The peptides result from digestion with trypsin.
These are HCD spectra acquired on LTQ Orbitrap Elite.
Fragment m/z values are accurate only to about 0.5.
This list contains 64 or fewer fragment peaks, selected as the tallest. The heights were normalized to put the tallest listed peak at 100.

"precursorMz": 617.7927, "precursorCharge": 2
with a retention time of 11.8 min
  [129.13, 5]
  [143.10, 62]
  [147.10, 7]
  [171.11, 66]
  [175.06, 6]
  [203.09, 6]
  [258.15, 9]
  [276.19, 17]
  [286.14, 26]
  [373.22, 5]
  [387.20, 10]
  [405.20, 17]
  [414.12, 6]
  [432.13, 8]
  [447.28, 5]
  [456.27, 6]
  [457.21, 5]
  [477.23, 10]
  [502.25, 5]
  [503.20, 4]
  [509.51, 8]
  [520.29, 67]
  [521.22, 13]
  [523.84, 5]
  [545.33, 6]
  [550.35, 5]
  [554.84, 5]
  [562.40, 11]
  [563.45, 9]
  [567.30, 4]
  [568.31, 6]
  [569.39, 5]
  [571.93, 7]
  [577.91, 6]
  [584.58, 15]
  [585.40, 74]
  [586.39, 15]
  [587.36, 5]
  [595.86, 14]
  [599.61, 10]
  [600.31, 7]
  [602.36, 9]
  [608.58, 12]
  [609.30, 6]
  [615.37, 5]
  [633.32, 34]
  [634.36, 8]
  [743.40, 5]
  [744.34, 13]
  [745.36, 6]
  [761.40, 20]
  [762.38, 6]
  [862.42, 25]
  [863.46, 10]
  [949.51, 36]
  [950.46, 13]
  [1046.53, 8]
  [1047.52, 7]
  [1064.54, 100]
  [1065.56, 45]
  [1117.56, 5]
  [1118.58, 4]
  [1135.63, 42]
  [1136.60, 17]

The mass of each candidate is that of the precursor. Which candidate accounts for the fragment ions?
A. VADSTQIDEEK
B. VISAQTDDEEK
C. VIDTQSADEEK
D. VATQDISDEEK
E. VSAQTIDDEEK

Answer: A (VADSTQIDEEK). A count of matched b and y ions gives 16 for A, 7 for B, 6 for C, 8 for D and 8 for E.

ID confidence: 0.99
Assigned peaks: 147.10 (y1), 276.19 (y2), 405.20 (y3), 520.29 (y4), 633.32 (y5), 761.40 (y6), 862.42 (y7), 949.51 (y8), 1064.54 (y9), 1135.63 (y10), 568.31 (y10^2), 171.11 (b2), 286.14 (b3), 373.22 (b4), 602.36 (b6), 129.13 (y1-H2O), 387.20 (y3-H2O), 502.25 (y4-H2O), 615.37 (y5-H2O), 743.40 (y6-H2O), 744.34 (y6-NH3), 1046.53 (y9-H2O), 1117.56 (y10-H2O), 456.27 (b5-H2O), 143.10 (a2), 258.15 (a3 or y2-H2O), 608.58 (p-H2O^2), 521.22 (y4 M+1), 634.36 (y5 M+1), 745.36 (y6-NH3 M+1), 762.38 (y6 M+1), 863.46 (y7 M+1), 950.46 (y8 M+1), 1065.56 (y9 M+1), 1136.60 (y10 M+1)